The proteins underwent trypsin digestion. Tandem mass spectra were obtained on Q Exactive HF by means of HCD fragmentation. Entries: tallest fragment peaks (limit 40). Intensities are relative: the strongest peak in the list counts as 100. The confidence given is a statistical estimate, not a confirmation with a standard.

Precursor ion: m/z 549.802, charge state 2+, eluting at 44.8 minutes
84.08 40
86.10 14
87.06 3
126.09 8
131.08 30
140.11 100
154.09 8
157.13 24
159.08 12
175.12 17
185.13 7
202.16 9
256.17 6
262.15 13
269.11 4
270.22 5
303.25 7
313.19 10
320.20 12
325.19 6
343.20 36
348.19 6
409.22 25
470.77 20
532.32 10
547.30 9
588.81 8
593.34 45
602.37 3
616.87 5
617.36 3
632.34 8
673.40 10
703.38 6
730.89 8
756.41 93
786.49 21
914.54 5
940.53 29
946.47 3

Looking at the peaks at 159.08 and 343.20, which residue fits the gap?
It works out to 184.12, which fits lysine (K) with propionylation (residue mass 184.12).

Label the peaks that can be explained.
y1 +R 175.12
y2 +S 262.15
y3 +F 409.22
y4 +K(prop) 593.34
y5 +Y 756.41
y6 +K(prop) 940.53
y6^2+ 470.77
b2 +SA 159.08
b3 +K(prop) 343.20
b3-H2O 325.19
a2 131.08
internal AK(prop) 256.17
internal K(prop)Y-CO 320.20
internal K(prop)Y 348.19
internal K(prop)YK(prop) 532.32

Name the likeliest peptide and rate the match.
SAK(prop)YK(prop)FSR
Match confidence: 0.90
Next best: -

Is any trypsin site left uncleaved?
No, none.

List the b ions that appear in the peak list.
b2 and b3.

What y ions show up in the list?
y1, y2, y3, y4, y5 and y6.